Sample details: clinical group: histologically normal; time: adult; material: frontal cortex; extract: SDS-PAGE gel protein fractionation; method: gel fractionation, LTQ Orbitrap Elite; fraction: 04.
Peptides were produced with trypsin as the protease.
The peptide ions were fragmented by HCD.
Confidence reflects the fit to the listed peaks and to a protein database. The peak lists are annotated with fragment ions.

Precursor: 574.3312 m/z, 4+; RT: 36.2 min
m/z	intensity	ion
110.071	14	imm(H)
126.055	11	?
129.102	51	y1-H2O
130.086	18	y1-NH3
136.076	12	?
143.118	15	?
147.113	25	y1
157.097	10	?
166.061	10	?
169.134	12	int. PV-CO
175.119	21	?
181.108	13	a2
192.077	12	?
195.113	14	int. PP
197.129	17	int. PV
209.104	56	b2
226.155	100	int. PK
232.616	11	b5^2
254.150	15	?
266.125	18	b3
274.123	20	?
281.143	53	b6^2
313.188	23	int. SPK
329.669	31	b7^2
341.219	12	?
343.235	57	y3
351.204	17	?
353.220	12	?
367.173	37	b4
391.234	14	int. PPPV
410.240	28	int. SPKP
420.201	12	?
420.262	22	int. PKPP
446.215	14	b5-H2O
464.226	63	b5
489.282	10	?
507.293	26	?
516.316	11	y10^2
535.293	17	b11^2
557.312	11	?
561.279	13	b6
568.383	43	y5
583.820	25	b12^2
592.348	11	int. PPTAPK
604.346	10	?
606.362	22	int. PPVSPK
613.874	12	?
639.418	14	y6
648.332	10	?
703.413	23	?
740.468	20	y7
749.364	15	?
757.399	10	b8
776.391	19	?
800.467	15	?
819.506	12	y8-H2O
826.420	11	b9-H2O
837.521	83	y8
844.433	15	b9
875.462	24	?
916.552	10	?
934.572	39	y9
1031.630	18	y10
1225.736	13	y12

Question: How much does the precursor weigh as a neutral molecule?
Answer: 2293.296 Da. Working: subtract the proton mass 1.00728 from the m/z, then multiply by 4.

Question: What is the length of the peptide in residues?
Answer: Residue count: 23.

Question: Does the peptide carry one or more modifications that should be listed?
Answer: No, there is none to report.

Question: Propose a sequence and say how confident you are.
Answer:
1) AHGTPPPVSPKPPPPPTAPKPVK (near certain)

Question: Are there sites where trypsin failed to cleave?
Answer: It has none.

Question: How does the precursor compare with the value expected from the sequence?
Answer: The calculated value is m/z 574.3309, and the resulting error is +0.4 ppm.